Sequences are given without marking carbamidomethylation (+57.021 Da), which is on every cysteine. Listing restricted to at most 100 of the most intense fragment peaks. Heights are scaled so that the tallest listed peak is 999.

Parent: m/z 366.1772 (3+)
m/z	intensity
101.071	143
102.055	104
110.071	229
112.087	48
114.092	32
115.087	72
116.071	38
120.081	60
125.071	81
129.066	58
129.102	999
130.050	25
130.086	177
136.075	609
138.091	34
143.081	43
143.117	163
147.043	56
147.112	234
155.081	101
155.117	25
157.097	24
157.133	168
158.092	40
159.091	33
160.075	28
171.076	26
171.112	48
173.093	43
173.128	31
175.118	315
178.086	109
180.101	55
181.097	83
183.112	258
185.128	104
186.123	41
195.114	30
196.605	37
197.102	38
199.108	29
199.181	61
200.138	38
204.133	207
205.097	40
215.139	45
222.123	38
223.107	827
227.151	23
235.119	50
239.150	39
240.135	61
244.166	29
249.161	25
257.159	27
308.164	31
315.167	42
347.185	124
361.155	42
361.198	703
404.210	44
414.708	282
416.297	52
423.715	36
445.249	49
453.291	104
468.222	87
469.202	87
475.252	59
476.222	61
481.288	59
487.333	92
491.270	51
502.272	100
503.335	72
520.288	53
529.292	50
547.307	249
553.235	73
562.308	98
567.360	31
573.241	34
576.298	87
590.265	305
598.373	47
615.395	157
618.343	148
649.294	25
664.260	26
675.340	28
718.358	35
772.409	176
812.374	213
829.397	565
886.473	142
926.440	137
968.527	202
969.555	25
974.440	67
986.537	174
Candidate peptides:
1. SYQKNDWR [99%]
Calculated monoisotopic mass: 1095.5098 Da; Precursor error: +0.0 ppm; Intensity explained: 35%; Backbone bonds with an ion: 6 of 7; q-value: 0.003; Protein match: Caldesmon (CALD1, Q05682); Protein's organism: Homo sapiens; Order not fixed by the main ion series: S1-Y2
Peaks accounted for:
- immonium Q, 101.07
- immonium R-NH3, 112.09
- immonium Y, 136.08
- y1-NH3, 158.09
- immonium W, 159.09
- y1, 175.12
- a2, 223.11
- b3-H2O, 361.16
- y2, 361.20
- y6-H2O^2, 414.71
- y6^2, 423.72
- y3, 476.22
- y4-NH3, 573.24
- y4, 590.27
- y5, 718.36
- y6-NH3, 829.40

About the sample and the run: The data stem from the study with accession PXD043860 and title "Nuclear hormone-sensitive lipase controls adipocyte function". Sample species: Homo sapiens. Protein cleavage by trypsin. Measured on Q Exactive. Processing: isotope clusters collapsed and converted to charge 1; other peaks left as measured.